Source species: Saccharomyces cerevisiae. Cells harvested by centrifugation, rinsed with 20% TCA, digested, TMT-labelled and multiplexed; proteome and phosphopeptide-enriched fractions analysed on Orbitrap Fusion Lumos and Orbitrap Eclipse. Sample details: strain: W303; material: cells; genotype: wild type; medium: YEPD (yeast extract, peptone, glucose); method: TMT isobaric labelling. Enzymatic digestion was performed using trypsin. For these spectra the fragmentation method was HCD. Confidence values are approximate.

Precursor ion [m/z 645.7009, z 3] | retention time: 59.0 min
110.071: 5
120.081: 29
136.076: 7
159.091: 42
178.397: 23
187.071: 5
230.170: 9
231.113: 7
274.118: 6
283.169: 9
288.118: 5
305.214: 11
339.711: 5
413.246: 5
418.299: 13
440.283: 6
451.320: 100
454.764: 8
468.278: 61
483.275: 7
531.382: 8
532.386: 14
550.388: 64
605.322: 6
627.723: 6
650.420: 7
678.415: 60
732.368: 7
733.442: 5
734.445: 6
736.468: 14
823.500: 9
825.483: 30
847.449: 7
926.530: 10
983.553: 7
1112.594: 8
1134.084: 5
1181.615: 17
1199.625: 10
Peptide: [+304.2071]-YPIFTGESWVK[+304.2071]
Conf.: almost certain
Modifications: a TMTpro tag on the N-terminus and a TMTpro tag on K11; Theoretical neutral mass: 1934.0799 Da; Error: +0.5 ppm; Intensity explained: 76%; Cleavages seen: 9 of 10; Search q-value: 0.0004; Protein: Nucleoporin ASM4 (ASM4, Q05166); Location: 347-357; Organism: Saccharomyces cerevisiae; Observed mass: 1934.081 Da; Order not fixed by the main ion series: P2-I3
Ions assigned:
110.071: 5 = none
120.081: 29 = imm(F)
136.076: 7 = imm(Y)
159.091: 42 = imm(W)
178.397: 23 = none
187.071: 5 = int GE
230.170: 9 = none
231.113: 7 = none
274.118: 6 = int SW
283.169: 9 = none
288.118: 5 = int TGE
305.214: 11 = whole tag
339.711: 5 = none
413.246: 5 = none
418.299: 13 = none
440.283: 6 = a1
451.320: 100 = y1
454.764: 8 = none
468.278: 61 = b1
483.275: 7 = none
531.382: 8 = none
532.386: 14 = none
550.388: 64 = y2
605.322: 6 = none
627.723: 6 = none
650.420: 7 = a3
678.415: 60 = b3
732.368: 7 = none
733.442: 5 = none
734.445: 6 = none
736.468: 14 = y3
823.500: 9 = y4
825.483: 30 = b4
847.449: 7 = none
926.530: 10 = b5
983.553: 7 = b6
1112.594: 8 = b7
1134.084: 5 = none
1181.615: 17 = b8-18
1199.625: 10 = b8